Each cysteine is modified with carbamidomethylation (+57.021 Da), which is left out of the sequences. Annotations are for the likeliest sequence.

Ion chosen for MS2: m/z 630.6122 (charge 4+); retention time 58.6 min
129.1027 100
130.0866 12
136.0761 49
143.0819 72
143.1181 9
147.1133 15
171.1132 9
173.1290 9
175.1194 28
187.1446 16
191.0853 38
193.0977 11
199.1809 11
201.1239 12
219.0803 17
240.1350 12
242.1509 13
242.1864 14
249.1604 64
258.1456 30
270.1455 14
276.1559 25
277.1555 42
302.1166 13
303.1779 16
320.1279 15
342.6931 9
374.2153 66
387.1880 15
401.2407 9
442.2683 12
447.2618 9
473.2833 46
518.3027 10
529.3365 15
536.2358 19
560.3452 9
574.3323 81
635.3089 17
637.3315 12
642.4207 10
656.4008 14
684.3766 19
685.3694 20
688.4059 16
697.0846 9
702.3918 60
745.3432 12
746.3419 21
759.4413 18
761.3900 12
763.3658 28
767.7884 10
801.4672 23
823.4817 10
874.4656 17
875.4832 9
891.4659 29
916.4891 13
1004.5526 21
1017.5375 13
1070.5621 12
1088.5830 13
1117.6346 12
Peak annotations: 147.1133 = y1, 276.1559 = y2, 536.2358 = y4, 635.3089 = y5, 763.3658 = y6, 891.4659 = y7, 1004.5526 = y8, 1117.6346 = y9, 759.4413 = y13 2+, 823.4817 = y14 2+, 767.7884 = y20 3+, 219.0803 = b2, 320.1279 = b3, 761.3900 = b7, 874.4656 = b8, 129.1027 = y1-H2O, 130.0866 = y1-NH3, 258.1456 = y2-H2O, 387.1880 = y3-H2O, 746.3419 = y6-NH3, 302.1166 = b3-H2O, 191.0853 = a2, 401.2407 = internal SSLI, 442.2683 = internal LKEA
Possible peptides:
* SMTLKEAIKSSLIILKQVMEEK, probability 99%
PTMs: none | Formula: C111H199N27O34S2 | Error: +3.3 ppm | Backbone bonds with an ion: 13 of 21 | Protein's organism: Homo sapiens | Precursor neutral mass: 2518.420 Da | Order taken from the database: S1-M2, L4-A7, S10-I13, M19-E20

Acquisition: Source organism: Homo sapiens. The digesting enzyme was trypsin. Fragmentation was done with HCD.